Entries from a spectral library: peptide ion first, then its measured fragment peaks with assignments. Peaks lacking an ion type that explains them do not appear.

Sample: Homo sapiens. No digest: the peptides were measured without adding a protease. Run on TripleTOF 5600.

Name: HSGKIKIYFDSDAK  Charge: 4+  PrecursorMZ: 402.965
110.0720	10	imm(H)
120.0810	7	imm(F)
130.0840	3	y1-NH3
136.0740	8	imm(Y)
218.1490	15	y2
225.0990	4	b2
333.1770	3	y3
410.2110	5	b4
420.2100	11	y4
517.2350	3	y5-H2O
535.2360	17	y5
651.4050	3	b6
682.3030	5	y6
746.4680	4	b7-H2O
1189.6300	6	b10
1608.8280	100	p
P(correct): 99%

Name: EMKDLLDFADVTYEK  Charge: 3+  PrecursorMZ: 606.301
120.0800	71	imm(F)
129.1030	19	y1-H2O
439.2120	41	y3
504.2070	14	b4
540.2610	35	y4
599.2880	49	b5-H2O
617.2930	22	b5
639.3400	46	y5
712.3760	27	b6-H2O
754.3560	100	y6
825.3940	79	y7
827.3840	24	b14-NH3 2+
827.4000	32	b7-H2O
845.3970	26	b7
972.4680	13	y8
974.4500	14	b8-H2O
1087.5000	21	y9
1161.5291	14	b10-NH3
P(correct): 90%